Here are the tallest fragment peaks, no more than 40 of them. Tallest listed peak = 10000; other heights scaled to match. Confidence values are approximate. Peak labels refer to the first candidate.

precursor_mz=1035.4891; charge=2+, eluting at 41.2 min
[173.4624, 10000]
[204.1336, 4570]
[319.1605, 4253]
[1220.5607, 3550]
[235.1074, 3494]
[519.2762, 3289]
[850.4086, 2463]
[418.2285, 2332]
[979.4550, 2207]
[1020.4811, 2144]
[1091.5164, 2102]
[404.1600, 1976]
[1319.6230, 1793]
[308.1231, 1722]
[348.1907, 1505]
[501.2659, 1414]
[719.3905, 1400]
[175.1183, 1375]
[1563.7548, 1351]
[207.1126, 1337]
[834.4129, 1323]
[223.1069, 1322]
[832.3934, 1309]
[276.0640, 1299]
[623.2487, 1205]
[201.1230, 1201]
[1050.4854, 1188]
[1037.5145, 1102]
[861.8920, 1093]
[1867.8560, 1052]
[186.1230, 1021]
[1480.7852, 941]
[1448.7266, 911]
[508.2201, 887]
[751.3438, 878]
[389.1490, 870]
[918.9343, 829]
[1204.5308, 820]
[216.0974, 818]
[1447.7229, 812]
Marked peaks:
186.1230	y2-H2O+
201.1230	internal-SI
204.1336	y2+
207.1126	a2+
235.1074	b2+
276.0640	internal-C[Carbamidomethyl]D
319.1605	y3+
348.1907	b3+
389.1490	internal-LC[Carbamidomethyl]D
404.1600	internal-C[Carbamidomethyl]DK
418.2285	y4+
501.2659	y5-H2O+
508.2201	b4+
519.2762	y5+
623.2487	b5+
719.3905	y7+
751.3438	b6+
832.3934	b7-H2O+
834.4129	y8+
850.4086	b7+
861.8920	y16++
979.4550	b8+
1020.4811	y10+
1050.4854	b9+
1091.5164	y11+
1220.5607	y12+
1319.6230	y13+
1447.7229	y14+
1448.7266	y14+ isotope
Top hit: YALC[Carbamidomethyl]DKVEAGEDSITVDGK 99%
Chemical formula: C87H140N22O34S
Calculated monoisotopic mass: 2068.9623 Da
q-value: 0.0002
Measured neutral mass: 2068.964 Da
Residues the ladder does not order: Y1-A2, G10-E11, S13-I14, G18-K19

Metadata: The peptides come from proteins digested with trypsin. Note that the data were acquired on Orbitrap Fusion with HCD fragmentation.